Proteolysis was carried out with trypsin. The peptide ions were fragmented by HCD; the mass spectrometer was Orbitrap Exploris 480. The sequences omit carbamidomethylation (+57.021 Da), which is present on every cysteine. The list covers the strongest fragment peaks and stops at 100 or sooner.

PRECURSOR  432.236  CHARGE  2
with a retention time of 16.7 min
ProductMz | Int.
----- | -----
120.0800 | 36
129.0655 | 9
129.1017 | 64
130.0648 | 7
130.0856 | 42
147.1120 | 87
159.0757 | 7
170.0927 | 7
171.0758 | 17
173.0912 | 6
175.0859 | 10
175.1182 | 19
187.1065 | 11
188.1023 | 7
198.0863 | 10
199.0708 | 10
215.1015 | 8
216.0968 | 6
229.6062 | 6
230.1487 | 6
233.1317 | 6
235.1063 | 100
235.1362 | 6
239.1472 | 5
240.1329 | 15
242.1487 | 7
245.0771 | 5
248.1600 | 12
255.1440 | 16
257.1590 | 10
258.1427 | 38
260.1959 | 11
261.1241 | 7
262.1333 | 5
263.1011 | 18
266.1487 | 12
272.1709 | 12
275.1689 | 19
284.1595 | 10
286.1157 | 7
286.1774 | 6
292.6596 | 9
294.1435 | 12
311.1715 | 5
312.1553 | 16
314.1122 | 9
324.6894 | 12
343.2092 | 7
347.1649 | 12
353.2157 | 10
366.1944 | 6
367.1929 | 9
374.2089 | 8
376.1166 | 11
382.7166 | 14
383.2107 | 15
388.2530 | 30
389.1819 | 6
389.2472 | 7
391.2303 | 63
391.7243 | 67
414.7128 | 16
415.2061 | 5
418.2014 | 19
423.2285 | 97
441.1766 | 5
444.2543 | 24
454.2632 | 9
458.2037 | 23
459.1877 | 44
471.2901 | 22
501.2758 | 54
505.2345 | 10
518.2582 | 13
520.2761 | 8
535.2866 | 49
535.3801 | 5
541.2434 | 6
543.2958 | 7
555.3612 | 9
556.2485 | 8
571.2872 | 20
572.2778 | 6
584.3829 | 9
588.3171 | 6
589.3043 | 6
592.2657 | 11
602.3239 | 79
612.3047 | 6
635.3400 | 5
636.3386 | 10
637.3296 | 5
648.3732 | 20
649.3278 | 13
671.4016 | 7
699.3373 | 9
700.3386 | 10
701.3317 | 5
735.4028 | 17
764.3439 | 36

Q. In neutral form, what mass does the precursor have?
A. 862.457 Da, found by subtracting 1.00728 from the m/z and multiplying the difference by 2.

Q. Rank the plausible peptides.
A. QSIM[Oxidation]LQK
Estimated confidence: 0.99
Could also be: none

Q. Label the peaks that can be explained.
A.
129.10  y1-H2O
130.09  y1-NH3
147.11  y1
188.10  a2
198.09  b2-H2O
199.07  b2-NH3
216.10  b2
257.16  y2-H2O
258.14  y2-NH3
275.17  y2
311.17  b3-H2O
312.16  b3-NH3
324.69  y5++
374.21  int. IM[Oxidation]L
388.25  y3
389.18  int. M[Oxidation]LQ
423.23  precursor-H2O++
458.20  b4-H2O
459.19  b4-NH3
471.29  y4-CH4SO
518.26  y4-NH3
535.29  y4
571.29  b5-H2O
572.28  b5-NH3
589.30  b5
648.37  y5
671.40  y6-CH4SO
735.40  y6

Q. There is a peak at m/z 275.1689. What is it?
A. The peak at m/z 275.1689 comes from y2, that is, the last 2 residues (QK), charge 1+.

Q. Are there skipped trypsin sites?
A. It has none.